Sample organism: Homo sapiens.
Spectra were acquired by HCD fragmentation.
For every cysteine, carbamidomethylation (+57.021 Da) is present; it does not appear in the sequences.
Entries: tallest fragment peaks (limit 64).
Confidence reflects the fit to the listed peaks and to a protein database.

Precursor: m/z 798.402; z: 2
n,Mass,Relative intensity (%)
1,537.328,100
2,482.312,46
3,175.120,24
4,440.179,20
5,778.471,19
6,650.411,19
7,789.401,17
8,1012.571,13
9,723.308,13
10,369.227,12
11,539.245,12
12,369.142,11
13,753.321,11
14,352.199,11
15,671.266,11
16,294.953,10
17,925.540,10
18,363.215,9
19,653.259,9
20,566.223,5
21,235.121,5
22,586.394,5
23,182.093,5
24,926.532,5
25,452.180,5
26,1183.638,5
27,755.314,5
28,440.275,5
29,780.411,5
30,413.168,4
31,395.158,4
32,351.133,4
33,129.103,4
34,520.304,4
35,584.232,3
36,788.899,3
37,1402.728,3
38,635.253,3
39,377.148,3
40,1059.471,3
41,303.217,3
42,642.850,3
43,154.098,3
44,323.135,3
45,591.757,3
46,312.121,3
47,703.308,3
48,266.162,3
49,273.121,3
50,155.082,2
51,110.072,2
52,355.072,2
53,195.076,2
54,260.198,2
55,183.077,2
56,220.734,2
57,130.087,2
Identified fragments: 175.120 y1 +R, 303.217 y2 +K, 440.275 y3 +H, 537.328 y4 +P, 650.411 y5 +L, 778.471 y6 +Q, 925.540 y7 +F, 1012.571 y8 +S, 1183.638 y10 +GN, 642.850 y11 2+ +T, 183.077 b2 +(-17.03)-QA, 312.121 b3 +E, 413.168 b4 +T, 584.232 b6 +GN, 671.266 b7 +S, 1059.471 b10 +FQL, 520.304 y4-NH3, 395.158 b4-H2O, 452.180 b5-H2O, 566.223 b6-H2O, 653.259 b7-H2O, 155.082 a2, 789.401 precursor-H2O 2+, 235.121 int PH, 266.162 int HK, 273.121 int TGN, 363.215 int PHK, 110.072 immonium H
Likeliest peptide: (-17.03)-QAETGNSFQLPHKR
Match probability: 99%
Modified residues: cyclisation to pyroglutamate on the N-terminus
Formula: C69H106N22O22
Residues the ladder does not order: Q1-A2, G5-N6